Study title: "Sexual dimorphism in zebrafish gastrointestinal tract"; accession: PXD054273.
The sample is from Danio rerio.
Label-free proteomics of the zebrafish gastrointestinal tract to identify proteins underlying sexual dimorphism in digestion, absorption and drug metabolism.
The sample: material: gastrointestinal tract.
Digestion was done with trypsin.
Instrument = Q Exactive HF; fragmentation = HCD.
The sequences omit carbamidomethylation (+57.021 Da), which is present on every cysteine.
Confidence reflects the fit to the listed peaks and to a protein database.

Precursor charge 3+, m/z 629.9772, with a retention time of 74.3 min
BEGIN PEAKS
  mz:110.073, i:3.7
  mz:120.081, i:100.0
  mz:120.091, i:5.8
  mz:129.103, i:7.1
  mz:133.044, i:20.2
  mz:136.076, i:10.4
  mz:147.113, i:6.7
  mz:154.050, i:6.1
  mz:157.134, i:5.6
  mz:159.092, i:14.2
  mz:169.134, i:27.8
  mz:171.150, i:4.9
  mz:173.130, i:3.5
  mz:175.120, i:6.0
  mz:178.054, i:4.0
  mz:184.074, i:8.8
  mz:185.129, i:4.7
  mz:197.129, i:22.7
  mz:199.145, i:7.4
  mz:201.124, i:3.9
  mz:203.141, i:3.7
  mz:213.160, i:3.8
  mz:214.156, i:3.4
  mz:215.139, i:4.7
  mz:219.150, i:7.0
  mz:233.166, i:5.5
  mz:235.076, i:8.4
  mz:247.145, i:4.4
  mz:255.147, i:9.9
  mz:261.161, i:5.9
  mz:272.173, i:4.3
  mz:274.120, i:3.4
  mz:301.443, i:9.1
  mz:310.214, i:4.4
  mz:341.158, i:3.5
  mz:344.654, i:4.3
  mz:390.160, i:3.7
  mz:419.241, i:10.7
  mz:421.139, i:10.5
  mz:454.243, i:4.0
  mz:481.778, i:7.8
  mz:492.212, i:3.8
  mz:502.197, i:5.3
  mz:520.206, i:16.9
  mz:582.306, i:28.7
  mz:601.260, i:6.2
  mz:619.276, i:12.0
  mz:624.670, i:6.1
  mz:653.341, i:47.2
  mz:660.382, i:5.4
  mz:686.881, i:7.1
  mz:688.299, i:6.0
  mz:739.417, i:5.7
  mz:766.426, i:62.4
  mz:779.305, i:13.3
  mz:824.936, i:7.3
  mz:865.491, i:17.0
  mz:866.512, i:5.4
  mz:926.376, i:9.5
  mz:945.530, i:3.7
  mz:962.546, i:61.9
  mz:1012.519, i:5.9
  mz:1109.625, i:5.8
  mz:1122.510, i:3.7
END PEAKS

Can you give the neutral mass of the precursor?
Neutral mass: 1886.910 Da; formula: (m/z − 1.00728) × 3.

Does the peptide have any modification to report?
Yes, this peptide carries oxidation on M2.

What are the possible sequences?
SM(ox)ADVVCFPVIAYFPR, probability 99%

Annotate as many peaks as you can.
175.120 = y_1; 272.173 = y_2; 419.241 = y_3; 582.306 = y_4; 653.341 = y_5; 766.426 = y_6; 865.491 = y_7; 962.546 = y_8; 481.778 = y_8(2+); 1109.625 = y_9; 235.076 = b_2; 421.139 = b_4; 520.206 = b_5; 619.276 = b_6; 779.305 = b_7; 926.376 = b_8; 1122.510 = b_10; 255.147 = y_2-NH3; 945.530 = y_8-NH3; 502.197 = b_5-H2O; 601.260 = b_6-H2O; 492.212 = a_5; 157.134 = internal-IA-CO; 169.134 = internal-PV-CO; 171.150 = internal-VV-CO; 185.129 = internal-IA; 197.129 = internal-PV; 199.145 = internal-VV; 213.160 = internal-VI; 310.214 = internal-PVI; 120.081 = imm(F); 133.044 = imm(C(cam)); 136.076 = imm(Y)

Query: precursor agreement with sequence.
+2.0 ppm, based on a calculated m/z of 629.9759.